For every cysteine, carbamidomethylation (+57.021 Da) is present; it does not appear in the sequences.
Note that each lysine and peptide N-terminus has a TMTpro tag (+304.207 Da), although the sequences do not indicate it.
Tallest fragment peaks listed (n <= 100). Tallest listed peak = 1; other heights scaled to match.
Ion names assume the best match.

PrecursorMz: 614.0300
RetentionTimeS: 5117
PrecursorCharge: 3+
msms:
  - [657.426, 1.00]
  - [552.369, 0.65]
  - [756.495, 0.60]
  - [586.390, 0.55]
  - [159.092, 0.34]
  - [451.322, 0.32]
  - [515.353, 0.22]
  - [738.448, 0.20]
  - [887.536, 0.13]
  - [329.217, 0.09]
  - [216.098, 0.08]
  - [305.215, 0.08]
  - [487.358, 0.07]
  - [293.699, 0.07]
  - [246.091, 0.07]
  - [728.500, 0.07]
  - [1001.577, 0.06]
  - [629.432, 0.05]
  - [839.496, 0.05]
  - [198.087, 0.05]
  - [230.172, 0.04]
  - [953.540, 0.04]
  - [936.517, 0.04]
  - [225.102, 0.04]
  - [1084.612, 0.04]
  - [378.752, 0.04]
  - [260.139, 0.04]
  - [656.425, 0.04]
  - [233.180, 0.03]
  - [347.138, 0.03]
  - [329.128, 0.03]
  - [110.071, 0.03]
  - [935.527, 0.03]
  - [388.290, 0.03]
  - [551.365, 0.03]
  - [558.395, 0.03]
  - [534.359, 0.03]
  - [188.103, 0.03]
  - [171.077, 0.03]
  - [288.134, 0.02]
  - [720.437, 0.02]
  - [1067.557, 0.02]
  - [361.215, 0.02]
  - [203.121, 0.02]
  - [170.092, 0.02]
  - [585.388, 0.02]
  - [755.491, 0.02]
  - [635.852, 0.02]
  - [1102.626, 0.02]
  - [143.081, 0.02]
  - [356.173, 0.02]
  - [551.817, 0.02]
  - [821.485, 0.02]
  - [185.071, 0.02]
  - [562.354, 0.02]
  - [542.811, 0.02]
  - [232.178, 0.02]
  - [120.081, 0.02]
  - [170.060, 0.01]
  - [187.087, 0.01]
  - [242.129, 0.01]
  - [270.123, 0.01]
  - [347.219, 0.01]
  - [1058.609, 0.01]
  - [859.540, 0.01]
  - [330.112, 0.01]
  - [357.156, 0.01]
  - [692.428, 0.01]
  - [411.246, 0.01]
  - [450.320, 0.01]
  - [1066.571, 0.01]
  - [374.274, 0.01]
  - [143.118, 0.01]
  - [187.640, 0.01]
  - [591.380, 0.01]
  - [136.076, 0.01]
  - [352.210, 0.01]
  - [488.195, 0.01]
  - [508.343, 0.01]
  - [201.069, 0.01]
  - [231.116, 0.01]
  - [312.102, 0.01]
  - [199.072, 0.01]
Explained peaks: int. AA at 143.081 | Imm-W at 159.092 | int. NT-CO at 188.103 | int. NT-H2O at 198.087 | int. VM-CO at 203.121 | int. NT at 216.098 | int. VM at 231.116 | int. MN at 246.091 | int. TW-CO at 260.139 | int. TW-H2O at 270.123 | int. TW at 288.134 | cleaved tag at 305.215 | int. MNT-H2O at 329.128 | int. MNT at 347.138 | y(3)-NH3^2+ at 361.215 | a(1) at 374.274 | y(4)-H2O^2+ at 411.246 | y(1) at 451.322 | a(2) at 487.358 | b(2) at 515.353 | y(2)-H2O at 534.359 | y(2) at 552.369 | a(3) at 558.395 | b(3) at 586.390 | a(4) at 629.432 | b(4) at 657.426 | y(3)-H2O at 720.437 | a(5) at 728.500 | y(3) at 738.448 | b(5) at 756.495 | y(4)-H2O at 821.485 | y(4) at 839.496 | a(6) at 859.540 | b(6) at 887.536 | y(5)-H2O at 935.527 | y(5)-NH3 at 936.517 | y(5) at 953.540 | b(7) at 1001.577 | y(6)-H2O at 1066.571 | y(6)-NH3 at 1067.557 | b(8)-H2O at 1084.612 | b(8) at 1102.626
Candidate sequences:
* PIAAVMNTWTK (99%)
PTMs: only the fixed ones
Error: +5.9 ppm
Explained intensity: 86%
Cleavages seen: 9 of 10
From protein: Puromycin-sensitive aminopeptidase (NPEPPS, P55786)
Residues: 489-499
Protein's organism: Homo sapiens
Order taken from the database: P1-I2

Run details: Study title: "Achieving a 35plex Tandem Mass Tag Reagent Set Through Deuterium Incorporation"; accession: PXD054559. The biological source of the sample is Homo sapiens. Recorded for this sample: material: cells. Enzyme: trypsin. Precursors were fragmented using HCD.